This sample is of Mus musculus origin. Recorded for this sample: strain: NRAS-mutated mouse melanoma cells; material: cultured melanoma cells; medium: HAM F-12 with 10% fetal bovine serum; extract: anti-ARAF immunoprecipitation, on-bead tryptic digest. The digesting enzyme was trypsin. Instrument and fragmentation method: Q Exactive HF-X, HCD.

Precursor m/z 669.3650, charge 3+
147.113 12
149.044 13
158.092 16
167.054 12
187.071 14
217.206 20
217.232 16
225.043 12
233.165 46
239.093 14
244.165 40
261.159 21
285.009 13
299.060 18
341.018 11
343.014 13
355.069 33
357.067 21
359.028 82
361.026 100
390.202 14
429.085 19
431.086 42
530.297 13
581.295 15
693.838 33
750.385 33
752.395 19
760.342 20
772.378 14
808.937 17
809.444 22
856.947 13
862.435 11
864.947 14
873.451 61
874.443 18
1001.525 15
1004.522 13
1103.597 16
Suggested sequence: LFEISDVVVKDSGKDVGAK (good, 90%)
Mods: none | Monoisotopic mass: 2005.0732 Da | Error: -0.0 ppm | Intensity explained: 27% | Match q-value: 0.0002 | Protein match: Phenylalanine--tRNA ligase beta subunit (Farsb, Q9WUA2) | Protein positions: 474-492 | Species: Mus musculus | Precursor neutral mass: 2005.073 Da | Residues whose order the peaks leave open: L1-F2, S5-V8, K10-A18
Peak labels: 147.113 is y1 | 1004.522 is y10 | 1103.597 is y11 | 752.395 is y15(2+) | 808.937 is y16(2+) | 873.451 is y17(2+) | 261.159 is b2 | 390.202 is b3 | 864.947 is y17-NH3(2+) | 233.165 is a2 | 809.444 is y16(2+) iso1